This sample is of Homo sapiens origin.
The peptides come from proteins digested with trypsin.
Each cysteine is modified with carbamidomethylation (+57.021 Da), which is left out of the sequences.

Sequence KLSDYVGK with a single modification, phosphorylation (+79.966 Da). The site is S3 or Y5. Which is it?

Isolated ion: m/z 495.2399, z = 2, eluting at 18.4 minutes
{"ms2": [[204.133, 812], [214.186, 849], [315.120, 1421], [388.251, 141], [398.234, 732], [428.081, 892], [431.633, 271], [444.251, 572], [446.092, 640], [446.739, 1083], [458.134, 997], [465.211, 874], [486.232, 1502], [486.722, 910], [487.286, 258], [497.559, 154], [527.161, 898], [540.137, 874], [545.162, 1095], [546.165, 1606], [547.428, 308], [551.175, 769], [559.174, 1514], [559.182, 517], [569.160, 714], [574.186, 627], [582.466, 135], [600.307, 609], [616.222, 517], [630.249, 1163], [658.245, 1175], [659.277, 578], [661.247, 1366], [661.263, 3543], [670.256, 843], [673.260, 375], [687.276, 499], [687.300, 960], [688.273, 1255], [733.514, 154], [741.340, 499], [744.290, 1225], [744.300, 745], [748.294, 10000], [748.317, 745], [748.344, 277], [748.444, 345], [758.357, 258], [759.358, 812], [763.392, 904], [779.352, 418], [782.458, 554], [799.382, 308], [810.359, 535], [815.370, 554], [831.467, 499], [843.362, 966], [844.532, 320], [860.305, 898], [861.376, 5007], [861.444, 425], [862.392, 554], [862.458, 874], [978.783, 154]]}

Y5 is the site: KLSDY(ph)VGK. Putting the modification on Y5 matches b_4 at 444.251 and y_5 at 661.263; putting it on S3 does not.

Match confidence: confident
Annotation: {"y_2": 204.133, "y_5": 661.263, "y_6": 748.294, "y_7": 861.376, "b_4": 444.251, "b_5": 687.276, "b_7": 843.362, "b_5-17": 670.256, "a_5": 659.277, "a_7": 815.370, "prec-18^2+": 486.232, "prec-17^2+": 486.722, "internal DY(ph)V": 458.134, "internal SDY(ph)V": 545.162, "internal LSDY(ph)": 559.182}